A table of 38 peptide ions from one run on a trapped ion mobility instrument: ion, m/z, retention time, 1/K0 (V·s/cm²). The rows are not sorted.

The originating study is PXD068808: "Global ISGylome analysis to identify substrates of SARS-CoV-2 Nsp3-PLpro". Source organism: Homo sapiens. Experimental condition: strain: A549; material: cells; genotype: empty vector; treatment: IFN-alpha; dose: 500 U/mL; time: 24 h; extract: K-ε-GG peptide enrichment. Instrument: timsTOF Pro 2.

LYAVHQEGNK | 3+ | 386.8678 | 17.9 min | 0.715
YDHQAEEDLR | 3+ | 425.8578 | 19.3 min | 0.714
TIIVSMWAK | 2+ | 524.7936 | 39.5 min | 0.815
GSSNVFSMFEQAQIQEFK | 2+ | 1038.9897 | 48.3 min | 1.138
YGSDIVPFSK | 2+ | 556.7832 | 33.6 min | 0.821
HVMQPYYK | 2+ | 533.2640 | 21.4 min | 0.817
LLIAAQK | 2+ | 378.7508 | 25.6 min | 0.712
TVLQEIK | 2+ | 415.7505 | 27.5 min | 0.742
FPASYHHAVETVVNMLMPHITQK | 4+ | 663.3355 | 46.6 min | 0.892
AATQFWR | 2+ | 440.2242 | 30.0 min | 0.736
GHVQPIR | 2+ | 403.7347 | 15.4 min | 0.718
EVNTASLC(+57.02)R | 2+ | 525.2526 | 22.0 min | 0.797
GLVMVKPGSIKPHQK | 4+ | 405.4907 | 23.7 min | 0.718
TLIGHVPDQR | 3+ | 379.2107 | 24.5 min | 0.716
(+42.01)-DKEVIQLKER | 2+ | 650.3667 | 33.1 min | 0.942
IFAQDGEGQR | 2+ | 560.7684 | 21.1 min | 0.816
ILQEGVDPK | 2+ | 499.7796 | 23.0 min | 0.813
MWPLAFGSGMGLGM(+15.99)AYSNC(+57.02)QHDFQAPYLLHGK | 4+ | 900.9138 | 47.2 min | 1.039
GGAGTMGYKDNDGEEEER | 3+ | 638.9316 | 19.1 min | 0.824
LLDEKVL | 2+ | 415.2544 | 30.8 min | 0.772
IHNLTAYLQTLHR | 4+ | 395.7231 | 34.7 min | 0.717
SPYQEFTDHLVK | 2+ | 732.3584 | 34.4 min | 0.942
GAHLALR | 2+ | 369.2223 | 16.3 min | 0.707
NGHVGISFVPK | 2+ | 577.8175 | 29.3 min | 0.863
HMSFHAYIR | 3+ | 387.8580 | 25.8 min | 0.733
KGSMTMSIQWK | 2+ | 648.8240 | 31.8 min | 0.905
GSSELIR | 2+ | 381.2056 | 21.2 min | 0.708
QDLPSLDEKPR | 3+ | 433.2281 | 26.2 min | 0.756
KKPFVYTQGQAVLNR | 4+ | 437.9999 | 26.7 min | 0.746
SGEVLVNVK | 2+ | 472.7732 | 26.9 min | 0.776
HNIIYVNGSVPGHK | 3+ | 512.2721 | 25.1 min | 0.785
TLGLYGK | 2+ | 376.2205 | 27.0 min | 0.720
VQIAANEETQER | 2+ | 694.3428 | 21.8 min | 0.897
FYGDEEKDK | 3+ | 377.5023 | 18.1 min | 0.712
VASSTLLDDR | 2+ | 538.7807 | 26.8 min | 0.823
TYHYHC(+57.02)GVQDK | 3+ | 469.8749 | 16.2 min | 0.730
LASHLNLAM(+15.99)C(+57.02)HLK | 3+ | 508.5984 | 26.0 min | 0.786
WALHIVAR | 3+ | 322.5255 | 32.9 min | 0.711